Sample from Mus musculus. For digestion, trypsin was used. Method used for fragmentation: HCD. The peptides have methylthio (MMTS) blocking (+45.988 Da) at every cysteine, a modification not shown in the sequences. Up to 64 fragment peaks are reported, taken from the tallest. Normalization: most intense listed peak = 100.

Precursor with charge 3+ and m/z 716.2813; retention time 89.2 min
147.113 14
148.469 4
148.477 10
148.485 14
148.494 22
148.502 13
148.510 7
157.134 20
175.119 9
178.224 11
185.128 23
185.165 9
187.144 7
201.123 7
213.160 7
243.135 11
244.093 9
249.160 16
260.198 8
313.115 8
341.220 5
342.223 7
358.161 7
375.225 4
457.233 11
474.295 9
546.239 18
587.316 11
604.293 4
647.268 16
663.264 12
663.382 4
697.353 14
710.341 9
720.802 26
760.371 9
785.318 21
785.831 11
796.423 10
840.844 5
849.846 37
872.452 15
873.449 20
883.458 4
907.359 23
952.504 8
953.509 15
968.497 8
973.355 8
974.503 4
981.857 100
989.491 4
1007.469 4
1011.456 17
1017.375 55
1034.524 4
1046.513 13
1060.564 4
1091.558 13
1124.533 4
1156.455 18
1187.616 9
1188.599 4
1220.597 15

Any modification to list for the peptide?
None.

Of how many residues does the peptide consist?
The peptide is 19 residues long.

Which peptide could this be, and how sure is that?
{"IACDEEFSDSEDEGEGGRR": "99%"}

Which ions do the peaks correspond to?
175.119: y1
760.371: y7
546.239: y10(2+)
647.268: y12(2+)
720.802: y13(2+)
785.318: y14(2+)
849.846: y15(2+)
907.359: y16(2+)
981.857: y17(2+)
1017.375: y18(2+)
185.128: b2
840.844: y15-18(2+)
157.134: a2
244.093: GEG internal

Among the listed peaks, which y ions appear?
y1, y7, y10, y12, y13, y14, y15, y16, y17 and y18.

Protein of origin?
Histone deacetylase 2 (Hdac2, P70288), residues 415 to 433.

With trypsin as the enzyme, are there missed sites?
1, C-terminal to R18.

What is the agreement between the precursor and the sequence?
+0.3 ppm, based on a calculated m/z of 716.2811.